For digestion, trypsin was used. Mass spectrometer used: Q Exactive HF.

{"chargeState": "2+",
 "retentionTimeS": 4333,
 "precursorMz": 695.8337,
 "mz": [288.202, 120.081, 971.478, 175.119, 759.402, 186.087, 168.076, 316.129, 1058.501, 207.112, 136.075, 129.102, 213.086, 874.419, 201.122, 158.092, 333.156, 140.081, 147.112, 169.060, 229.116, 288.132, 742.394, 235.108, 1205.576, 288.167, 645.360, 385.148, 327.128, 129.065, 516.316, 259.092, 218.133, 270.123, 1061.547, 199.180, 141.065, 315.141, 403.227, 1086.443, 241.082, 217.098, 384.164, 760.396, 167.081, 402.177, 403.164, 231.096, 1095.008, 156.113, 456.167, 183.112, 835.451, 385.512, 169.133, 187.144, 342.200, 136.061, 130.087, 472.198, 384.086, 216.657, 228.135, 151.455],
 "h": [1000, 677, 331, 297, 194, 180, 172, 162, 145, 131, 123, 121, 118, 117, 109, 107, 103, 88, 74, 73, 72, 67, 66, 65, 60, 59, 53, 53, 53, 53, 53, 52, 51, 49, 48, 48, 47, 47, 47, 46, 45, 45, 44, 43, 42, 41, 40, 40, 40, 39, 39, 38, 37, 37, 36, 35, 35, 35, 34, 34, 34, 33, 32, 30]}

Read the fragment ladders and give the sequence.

The uncharged mass of the precursor at m/z 695.8337 (2+) is 1389.653 Da.

From the C-terminus, the y series, with water plus one proton (19.018) as its origin:
y1 175.119: +156.101 = R
y2 288.202: +113.083 = L/I
y3 403.227: +115.025 = D
y4 516.316: +113.089 = L/I
y5 645.360: +129.044 = E
y6 759.402: +114.042 = N
y7 874.419: +115.017 = D
y8 971.478: +97.059 = P
y9 1058.501: +87.023 = S
y10 1205.576: +147.075 = F
Delta (MH+ - last y): 185.08 = a gap (could be A + N, or G + Q, in either order)

b series (read from the N-terminus; start 1.007, a proton):
b2 186.087: +185.080 = a gap (could be A + N, or G + Q, in either order)
b3 333.156: +147.069 = F

What the steps support is {185.080}FSPDNELDLR; they leave the rest open. L is written for L/I.

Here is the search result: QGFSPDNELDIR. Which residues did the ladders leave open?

- QG: calculated 185.080, observed 185.080
Total: 1389.652 Da calculated, 1389.653 Da from the precursor.

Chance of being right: 99%
Fragment assignments: 175.119 -> y1 | 288.202 -> y2 | 403.227 -> y3 | 516.316 -> y4 | 645.360 -> y5 | 759.402 -> y6 | 874.419 -> y7 | 971.478 -> y8 | 1058.501 -> y9 | 1205.576 -> y10 | 186.087 -> b2 | 333.156 -> b3 | 168.076 -> b2-18 | 169.060 -> b2-17 | 315.141 -> b3-18 | 316.129 -> b3-17 | 402.177 -> b4-18 | 403.164 -> b4-17 | 1086.443 -> b10-17 | 158.092 -> a2 | 201.122 -> int. LD-28 | 207.112 -> int. FS-28 | 213.086 -> int. PD | 217.098 -> int. FS-18 | 229.116 -> int. LD | 235.108 -> int. FS | 327.128 -> int. PDN | 342.200 -> int. LDI | 120.081 -> imm F